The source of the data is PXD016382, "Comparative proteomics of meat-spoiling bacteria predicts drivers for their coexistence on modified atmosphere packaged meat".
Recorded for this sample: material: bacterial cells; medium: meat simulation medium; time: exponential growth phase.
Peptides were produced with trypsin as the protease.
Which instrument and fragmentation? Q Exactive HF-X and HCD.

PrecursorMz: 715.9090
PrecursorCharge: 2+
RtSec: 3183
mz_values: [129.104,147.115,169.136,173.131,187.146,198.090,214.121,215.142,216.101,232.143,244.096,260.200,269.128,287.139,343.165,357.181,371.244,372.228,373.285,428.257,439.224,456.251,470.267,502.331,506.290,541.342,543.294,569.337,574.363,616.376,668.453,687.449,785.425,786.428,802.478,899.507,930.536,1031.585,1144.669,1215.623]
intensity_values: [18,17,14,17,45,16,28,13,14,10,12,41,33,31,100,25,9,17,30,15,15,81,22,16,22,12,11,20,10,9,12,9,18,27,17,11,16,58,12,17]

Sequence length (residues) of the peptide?
15 residues long.

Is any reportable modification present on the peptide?
None.

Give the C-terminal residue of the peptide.
K, that is, lysine.

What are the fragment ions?
y(1) 147.115
y(2) 260.200
y(3) 373.285
y(6) 574.363
y(7) 687.449
y(8) 802.478
y(9) 930.536
y(10) 1031.585
y(11) 1144.669
b(3) 216.101
b(4) 287.139
y(1)-H2O 129.104
b(3)-H2O 198.090
b(4)-H2O 269.128
int. QDL 357.181

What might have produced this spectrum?
AGSAITQDLSGGLLK
Confidence in the match: 0.99
Runners-up: nothing close